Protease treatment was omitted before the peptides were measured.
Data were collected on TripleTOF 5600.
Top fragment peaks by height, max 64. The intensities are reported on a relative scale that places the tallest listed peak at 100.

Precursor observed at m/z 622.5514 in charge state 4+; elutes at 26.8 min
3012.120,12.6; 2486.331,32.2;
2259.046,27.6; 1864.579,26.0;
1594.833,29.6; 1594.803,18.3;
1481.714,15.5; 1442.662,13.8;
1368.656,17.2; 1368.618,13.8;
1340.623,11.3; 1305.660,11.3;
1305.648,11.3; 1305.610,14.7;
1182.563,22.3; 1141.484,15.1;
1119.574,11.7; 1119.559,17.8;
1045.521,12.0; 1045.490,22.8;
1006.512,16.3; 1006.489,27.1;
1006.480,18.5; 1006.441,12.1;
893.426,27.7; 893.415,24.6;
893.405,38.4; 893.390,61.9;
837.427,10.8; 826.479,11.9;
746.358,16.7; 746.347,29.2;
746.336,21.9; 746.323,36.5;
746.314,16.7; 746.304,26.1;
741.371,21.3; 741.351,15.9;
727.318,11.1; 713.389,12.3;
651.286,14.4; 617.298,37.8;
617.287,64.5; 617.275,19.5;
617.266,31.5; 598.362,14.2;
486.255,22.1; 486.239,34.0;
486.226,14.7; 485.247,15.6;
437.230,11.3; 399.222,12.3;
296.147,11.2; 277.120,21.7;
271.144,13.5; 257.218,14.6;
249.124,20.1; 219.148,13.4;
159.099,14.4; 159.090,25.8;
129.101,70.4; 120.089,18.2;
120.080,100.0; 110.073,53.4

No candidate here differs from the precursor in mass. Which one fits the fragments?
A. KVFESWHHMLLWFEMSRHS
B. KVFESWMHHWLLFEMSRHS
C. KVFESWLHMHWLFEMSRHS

Final answer: B, KVFESWMHHWLLFEMSRHS. Series b and y, matched ions: 8 for A, 15 for B and 9 for C.

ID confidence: very high, 99%
Peak assignments:
399.222  y3 +RHS
486.239  y4 +S
617.287  y5 +M
746.323  y6 +E
893.390  y7 +F
1006.480  y8 +L
1119.559  y9 +L
1305.648  y10 +W
1442.662  y11 +H
1045.490  b8
1182.563  b9 +H
1368.618  b10 +W
1481.714  b11 +L
741.351  b11++
1594.803  b12 +L
486.255  b4-H2O
1340.623  a10
437.230  int(HWL)
110.073  H immonium
120.080  F immonium
159.090  W immonium